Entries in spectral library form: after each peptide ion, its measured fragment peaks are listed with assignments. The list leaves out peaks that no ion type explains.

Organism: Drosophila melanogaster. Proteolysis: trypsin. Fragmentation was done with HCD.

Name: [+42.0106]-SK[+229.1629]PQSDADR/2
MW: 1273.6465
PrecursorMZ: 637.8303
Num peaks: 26
112.087 10 imm. R-NH3
158.092 22 y1-NH3+
159.077 9 int. DA-CO
175.119 100 y1+
187.072 9 int. DA
198.124 13 int. PQ-CO
203.066 6 int. SD
226.119 38 int. PQ
230.170 80 whole tag
273.119 16 y2-NH3+
274.103 8 int. SDA
290.146 5 y2+
313.114 6 int. QSD-H2O
313.151 7 int. PQS
331.125 5 int. QSD
344.156 5 y3-NH3+
361.183 56 y3+
428.178 18 int. PQSD
459.312 28 a2+
469.297 9 b2-H2O+
487.307 44 b2+
563.241 7 y5+
614.242 8 int. PQSDAD
771.326 5 y7-NH3+
788.354 11 y7+
914.478 8 b6+
Match confidence: confident

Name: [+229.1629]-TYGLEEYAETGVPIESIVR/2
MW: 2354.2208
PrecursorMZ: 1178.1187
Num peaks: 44
112.087 11 imm. R-NH3
136.076 25 imm. Y
158.093 14 y1-NH3+
175.119 83 y1+
183.150 26 int. PI-CO
211.144 16 int. PI
230.170 100 whole tag
257.161 13 y2-NH3+
303.223 27 a1+
331.219 69 b1+
340.187 24 int. PIE
427.219 22 int. PIES
466.288 17 a2+
474.305 52 y4+
494.281 35 b2+
551.304 56 b3+
603.347 9 y5+
636.394 34 a4+
664.388 30 b4+
765.434 15 a5+
793.431 51 b5+
796.459 13 y7-NH3+
813.485 57 y7+
894.481 12 a6+
922.475 51 b6+
969.573 20 y9+
1057.543 9 a7+
1070.620 36 y10+
1085.538 33 b7+
1156.581 25 b8+
1169.616 16 precursor-NH3++
1199.670 8 y11+
1270.705 18 y12+
1285.612 16 b9+
1286.624 18 b9+ isotope
1433.764 26 y13+
1434.769 39 y13+ isotope
1443.690 14 b11+
1444.692 23 b11+ isotope
1542.756 13 b12+
1543.763 21 b12+ isotope
1562.818 18 y14+
1563.812 32 y14+ isotope
1861.961 8 y17+
Match confidence: confident

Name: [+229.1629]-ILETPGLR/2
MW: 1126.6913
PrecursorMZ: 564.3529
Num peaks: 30
112.087 9 imm. R-NH3
143.118 4 int. GL-CO
155.082 14 int. PG
158.093 22 y1-NH3+
171.113 6 int. GL
175.119 77 y1+
230.170 100 whole tag
243.134 6 int. LE
256.130 5 int. TPG
268.166 14 int. PGL
271.177 8 y2-NH3+
315.260 32 a1+
328.198 6 y3-NH3+
343.254 41 b1+
425.252 53 y4-NH3+
442.278 22 y4+
456.340 27 b2+
525.315 4 y5-H2O+
526.298 5 y5-NH3+
543.326 31 y5+
555.350 4 precursor-H2O++
557.388 9 a3+
585.382 54 b3+
658.436 7 a4+
668.421 10 b4-H2O+
672.369 8 y6+
686.430 47 b4+
785.452 37 y7+
812.507 5 a6+
840.505 31 b6+
Match confidence: confident

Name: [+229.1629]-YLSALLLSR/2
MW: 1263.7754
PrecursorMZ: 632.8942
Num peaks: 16
136.076 10 imm. Y
158.093 15 y1-NH3+
175.119 53 y1+
230.171 100 whole tag
245.125 15 y2-NH3+
262.151 7 y2+
365.240 15 a1+
393.234 26 b1+
506.319 12 b2+
593.351 15 b3+
664.388 55 b4+
749.479 7 a5+
759.475 17 y7+
777.473 66 b5+
872.559 23 y8+
890.556 27 b6+
Match confidence: confident